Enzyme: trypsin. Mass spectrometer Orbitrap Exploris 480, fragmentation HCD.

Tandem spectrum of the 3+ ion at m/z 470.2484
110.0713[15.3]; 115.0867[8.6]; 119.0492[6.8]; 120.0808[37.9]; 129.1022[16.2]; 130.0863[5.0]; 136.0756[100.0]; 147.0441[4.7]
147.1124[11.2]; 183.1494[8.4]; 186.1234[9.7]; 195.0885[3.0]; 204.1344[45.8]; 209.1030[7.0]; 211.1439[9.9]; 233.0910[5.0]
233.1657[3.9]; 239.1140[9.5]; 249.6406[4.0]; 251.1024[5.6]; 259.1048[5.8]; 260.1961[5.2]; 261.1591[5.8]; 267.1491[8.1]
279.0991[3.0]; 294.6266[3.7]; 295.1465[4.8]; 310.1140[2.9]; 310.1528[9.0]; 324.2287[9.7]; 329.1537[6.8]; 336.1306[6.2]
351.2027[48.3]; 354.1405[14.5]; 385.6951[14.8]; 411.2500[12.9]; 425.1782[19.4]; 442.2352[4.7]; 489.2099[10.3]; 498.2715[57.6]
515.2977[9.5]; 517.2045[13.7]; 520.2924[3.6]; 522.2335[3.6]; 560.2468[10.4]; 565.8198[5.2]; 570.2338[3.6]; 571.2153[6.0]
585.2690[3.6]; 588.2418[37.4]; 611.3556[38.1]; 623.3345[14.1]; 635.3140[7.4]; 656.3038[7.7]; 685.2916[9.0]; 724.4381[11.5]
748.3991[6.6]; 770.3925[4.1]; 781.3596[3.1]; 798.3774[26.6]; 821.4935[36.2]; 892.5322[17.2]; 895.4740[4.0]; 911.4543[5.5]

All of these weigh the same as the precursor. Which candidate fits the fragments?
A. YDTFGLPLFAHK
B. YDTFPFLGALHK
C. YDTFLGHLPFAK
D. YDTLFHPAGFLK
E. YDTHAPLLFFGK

Option E: YDTHAPLLFFGK.

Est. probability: 0.99
Fragment assignments:
- Imm-H, 110.0713
- Imm-F, 120.0808
- y1-H2O, 129.1022
- y1-NH3, 130.0863
- Imm-Y, 136.0756
- y1, 147.1124
- internal-PL-CO, 183.1494
- y2-H2O, 186.1234
- y2, 204.1344
- internal-HA, 209.1030
- internal-PL, 211.1439
- internal-LF-CO, 233.1657
- internal-TH, 239.1140
- y4 2+, 249.6406
- a2, 251.1024
- b4 2+, 259.1048
- internal-LF, 261.1591
- internal-FF-CO, 267.1491
- b2, 279.0991
- b5 2+, 294.6266
- internal-FF, 295.1465
- internal-THA, 310.1528
- internal-PLL, 324.2287
- internal-DTH-H2O, 336.1306
- y3, 351.2027
- internal-DTH, 354.1405
- y7 2+, 411.2500
- internal-DTHA, 425.1782
- a4, 489.2099
- y4, 498.2715
- y9 2+, 515.2977
- b4, 517.2045
- a5, 560.2468
- y10 2+, 565.8198
- b5-H2O, 570.2338
- b5, 588.2418
- y5, 611.3556
- y11 2+, 623.3345
- b6, 685.2916
- y6, 724.4381
- b7, 798.3774
- y7, 821.4935
- y8, 892.5322
- b8, 911.4543